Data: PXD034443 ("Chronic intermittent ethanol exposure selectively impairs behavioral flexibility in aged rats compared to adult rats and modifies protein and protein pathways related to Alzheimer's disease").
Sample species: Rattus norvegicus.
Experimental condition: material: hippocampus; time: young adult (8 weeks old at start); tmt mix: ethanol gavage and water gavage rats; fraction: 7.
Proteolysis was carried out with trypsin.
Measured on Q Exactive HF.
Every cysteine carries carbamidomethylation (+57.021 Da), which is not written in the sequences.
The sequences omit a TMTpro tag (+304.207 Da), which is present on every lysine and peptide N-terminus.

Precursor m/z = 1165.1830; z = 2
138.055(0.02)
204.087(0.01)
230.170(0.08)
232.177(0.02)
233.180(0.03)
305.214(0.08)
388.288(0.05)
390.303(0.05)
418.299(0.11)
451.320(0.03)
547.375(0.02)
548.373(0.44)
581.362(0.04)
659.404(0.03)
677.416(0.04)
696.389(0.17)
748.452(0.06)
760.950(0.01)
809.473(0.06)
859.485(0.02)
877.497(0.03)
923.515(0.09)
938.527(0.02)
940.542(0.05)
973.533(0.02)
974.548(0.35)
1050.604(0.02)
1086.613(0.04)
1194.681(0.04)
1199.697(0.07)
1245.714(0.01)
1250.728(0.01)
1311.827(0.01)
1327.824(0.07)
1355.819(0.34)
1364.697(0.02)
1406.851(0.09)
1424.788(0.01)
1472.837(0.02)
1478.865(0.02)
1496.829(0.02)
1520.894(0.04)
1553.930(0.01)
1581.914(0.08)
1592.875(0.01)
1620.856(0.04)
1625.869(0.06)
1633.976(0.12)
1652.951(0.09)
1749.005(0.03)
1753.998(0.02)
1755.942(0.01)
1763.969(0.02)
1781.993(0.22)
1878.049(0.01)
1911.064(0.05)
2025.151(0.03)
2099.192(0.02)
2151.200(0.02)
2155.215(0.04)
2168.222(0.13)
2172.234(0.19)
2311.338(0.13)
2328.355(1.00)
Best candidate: IYDLNKPEAEPK 0.99
Precursor mass error: +0.2 ppm; Bond coverage: 11 of 11; Protein match: Serine-threonine kinase receptor-associated protein (Strap, Q5XIG8); Location: 126-137; Species: Rattus norvegicus; Neutral mass: 2328.351 Da; Stretches of unproven order: none
Assigned peaks: 305.214 [cleaved tag], 390.303 [a1], 418.299 [b1], 451.320 [y1], 548.373 [y2], 581.362 [b2], 659.404 [y3-H2O], 677.416 [y3], 696.389 [b3], 748.452 [y4], 760.950 [y8^2], 809.473 [b4], 859.485 [y5-H2O], 877.497 [y5], 923.515 [b5], 974.548 [y6], 1327.824 [a6], 1355.819 [b6], 1406.851 [y7], 1520.894 [y8], 1581.914 [b8], 1633.976 [y9], 1652.951 [b9], 1749.005 [y10], 1753.998 [a10], 1763.969 [b10-H2O], 1781.993 [b10]